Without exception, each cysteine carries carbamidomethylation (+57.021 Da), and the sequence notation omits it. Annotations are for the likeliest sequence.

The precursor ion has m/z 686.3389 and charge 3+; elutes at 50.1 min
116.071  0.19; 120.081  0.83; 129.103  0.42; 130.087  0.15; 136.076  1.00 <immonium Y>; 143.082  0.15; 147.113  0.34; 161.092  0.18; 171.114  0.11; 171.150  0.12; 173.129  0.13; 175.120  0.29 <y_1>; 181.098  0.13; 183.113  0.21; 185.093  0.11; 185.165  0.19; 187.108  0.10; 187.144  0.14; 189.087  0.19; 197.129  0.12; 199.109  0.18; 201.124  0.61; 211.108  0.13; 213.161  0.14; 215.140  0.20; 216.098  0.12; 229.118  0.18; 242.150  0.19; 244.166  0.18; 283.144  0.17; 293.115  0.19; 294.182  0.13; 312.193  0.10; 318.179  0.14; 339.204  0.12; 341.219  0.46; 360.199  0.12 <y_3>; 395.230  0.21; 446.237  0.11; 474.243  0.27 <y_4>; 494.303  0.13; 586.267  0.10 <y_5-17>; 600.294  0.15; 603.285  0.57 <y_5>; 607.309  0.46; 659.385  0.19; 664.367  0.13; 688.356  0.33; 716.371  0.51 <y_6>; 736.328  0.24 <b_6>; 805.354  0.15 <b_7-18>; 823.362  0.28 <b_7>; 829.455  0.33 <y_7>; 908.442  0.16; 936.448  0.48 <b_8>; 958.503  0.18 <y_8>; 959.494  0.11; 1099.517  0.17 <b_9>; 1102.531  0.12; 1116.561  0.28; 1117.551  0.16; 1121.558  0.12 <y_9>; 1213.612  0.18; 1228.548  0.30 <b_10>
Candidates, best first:
1. DRVYSN(+0.98)SIYELLENGQR (highly likely, 95%)
Mods: deamidation on N6; Molecular formula: C88H137N25O32; Theoretical neutral mass: 2055.9861 Da; Mass error: +4.2 ppm; Explained intensity: 34%; Cleavages seen: 10 of 16; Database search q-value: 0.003; From protein: Stimulator of interferon genes protein (STING1, Q86WV6); Residues: 237-253; Taxon: Homo sapiens; Neutral mass: 2055.995 Da; Residues whose order the peaks leave open: D1-N6, G15-Q16

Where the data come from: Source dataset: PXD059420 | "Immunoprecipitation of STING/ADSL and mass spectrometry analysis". The sample was obtained from Homo sapiens. Sample conditions: strain: BT-549; material: cells; genotype: Flag-STING expression; treatment: anti-Flag immunoprecipitation. The peptides result from digestion with trypsin. The mass spectrometer used was LTQ Orbitrap Elite, with HCD as the fragmentation method.